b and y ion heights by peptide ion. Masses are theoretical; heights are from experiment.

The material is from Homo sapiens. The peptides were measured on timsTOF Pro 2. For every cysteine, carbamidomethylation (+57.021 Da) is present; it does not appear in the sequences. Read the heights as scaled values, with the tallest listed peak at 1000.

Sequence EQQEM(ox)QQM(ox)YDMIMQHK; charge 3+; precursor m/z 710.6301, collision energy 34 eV
```text
#1 258.108/629 [b2]
#2 284.172/692 [y2]
#3 386.167/1000 [b3]
#4 533.246/922 [y8(2+)]
#5 543.271/541 [y4]
#6 606.764/537 [y9(2+)]
#7 656.355/692 [y5]
#8 670.793/698 [y10(2+)]
#9 734.823/615 [y11(2+)]
#10 787.395/698 [y6]
#11 808.340/624 [y12(2+)]
#12 872.862/873 [y13(2+)]
#13 902.422/683 [y7]
#14 918.362/190 [b7]
#15 936.891/683 [y14(2+)]
#16 1065.398/634 [b8]
#17 1065.486/483 [y8]
#18 1212.521/429 [y9]
```

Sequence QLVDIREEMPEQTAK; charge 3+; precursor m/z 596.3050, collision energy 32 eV
```text
#1 242.150/392 [b2]
#2 337.179/212 [y6(2+)]
#3 447.256/247 [y4]
#4 456.245/277 [b4]
#5 467.221/257 [y8(2+)]
#6 576.299/304 [y5]
#7 609.793/85 [y10(2+)]
#8 666.335/234 [y11(2+)]
#9 670.829/317 [b11(2+)]
#10 673.352/344 [y6]
#11 723.848/409 [y12(2+)]
#12 773.383/1000 [y13(2+)]
#13 804.392/160 [y7]
#14 829.925/339 [y14(2+)]
#15 1062.477/277 [y9]
```

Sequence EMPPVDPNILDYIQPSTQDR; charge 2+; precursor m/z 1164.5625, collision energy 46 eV
```text
#1 261.090/754 [b2]
#2 554.264/749 [b5]
#3 703.337/1000 [y6]
#4 831.396/595 [y7]
#5 1107.543/172 [y9]
#6 1222.570/822 [y10]
#7 1335.654/564 [y11]
#8 1448.738/607 [y12]
#9 1625.788/123 [b14]
#10 1659.834/393 [y14]
```

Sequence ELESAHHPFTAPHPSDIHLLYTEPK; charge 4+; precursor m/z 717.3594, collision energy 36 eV
```text
#1 244.166/625 [y2]
#2 372.177/643 [b3]
#3 432.247/1000 [y7(2+)]
#4 474.256/760 [y4]
#5 500.777/715 [y8(2+)]
#6 557.319/654 [y9(2+)]
#7 610.788/732 [b11(2+)]
#8 637.319/586 [y5]
#9 659.315/961 [b12(2+)]
#10 667.305/749 [b6]
#11 706.875/737 [y12(2+)]
#12 750.403/765 [y6]
#13 775.404/860 [y13(2+)]
#14 804.363/559 [b7]
#15 823.930/776 [y14(2+)]
#16 863.487/586 [y7]
#17 877.400/855 [b16(2+)]
#18 909.973/771 [y16(2+)]
#19 1048.485/693 [b9]
#20 1113.630/341 [y9]
#21 1317.622/391 [b12]
#22 1412.742/262 [y12]
```

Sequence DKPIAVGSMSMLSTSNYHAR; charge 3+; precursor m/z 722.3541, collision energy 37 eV
```text
#1 525.303/867 [b5]
#2 546.278/1000 [y4]
#3 624.372/220 [b6]
#4 633.798/553 [y11(2+)]
#5 660.321/700 [y5]
#6 747.353/427 [y6]
#7 768.425/720 [b8]
#8 935.433/1000 [y8]
#9 986.498/894 [b10]
#10 1048.517/260 [y9]
#11 1117.538/606 [b11]
#12 1179.557/473 [y10]
```

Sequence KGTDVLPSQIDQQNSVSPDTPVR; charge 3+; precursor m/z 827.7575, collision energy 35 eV
```text
#1 274.187/451 [y2]
#2 402.198/419 [b4]
#3 472.288/545 [y4]
#4 501.267/256 [b5]
#5 520.293/837 [b10(2+)]
#6 536.275/1000 [y10(2+)]
#7 614.351/602 [b6]
#8 641.836/537 [b12(2+)]
#9 684.367/577 [y6]
#10 762.886/618 [b14(2+)]
#11 771.400/427 [y7]
#12 806.402/667 [b15(2+)]
#13 855.936/362 [b16(2+)]
#14 870.468/500 [y8]
#15 899.453/459 [b17(2+)]
#16 926.494/45 [b9]
#17 934.461/476 [y17(2+)]
#18 957.500/146 [y9]
#19 991.003/386 [y18(2+)]
#20 1039.578/248 [b10]
#21 1040.537/382 [y19(2+)]
#22 1056.016/687 [b20(2+)]
#23 1071.543/106 [y10]
#24 1154.605/285 [b11]
#25 1199.601/313 [y11]
#26 1327.660/634 [y12]
```

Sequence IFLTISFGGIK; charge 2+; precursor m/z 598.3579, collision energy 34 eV
```text
#1 317.218/679 [y3]
#2 608.340/488 [y6]
#3 822.472/1000 [y8]
#4 822.476/792 [b7]
#5 879.497/571 [b8]
#6 935.556/685 [y9]
#7 936.519/631 [b9]
#8 1049.603/649 [b10]
```

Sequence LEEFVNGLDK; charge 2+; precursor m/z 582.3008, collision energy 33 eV
```text
#1 243.134/382 [b2]
#2 262.140/128 [y2]
#3 372.177/438 [b3]
#4 375.224/138 [y3]
#5 432.245/175 [y4]
#6 519.245/175 [b4]
#7 546.288/1000 [y5]
#8 618.313/252 [b5]
#9 645.357/548 [y6]
#10 789.378/107 [b7]
#11 792.425/717 [y7]
#12 921.468/892 [y8]
#13 1017.489/145 [b9]
#14 1050.510/294 [y9]
```

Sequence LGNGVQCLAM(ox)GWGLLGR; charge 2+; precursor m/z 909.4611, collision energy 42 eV
```text
#1 345.224/1000 [y3]
#2 515.330/352 [y5]
#3 758.431/574 [y7]
#4 905.466/562 [y8]
#5 976.503/444 [y9]
#6 1249.618/346 [y11]
```

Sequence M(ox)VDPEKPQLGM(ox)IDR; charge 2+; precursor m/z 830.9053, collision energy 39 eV
```text
#1 247.111/853 [b2]
#2 362.138/1000 [b3]
#3 588.233/670 [b5]
#4 945.482/882 [y8]
#5 1299.673/388 [y11]
```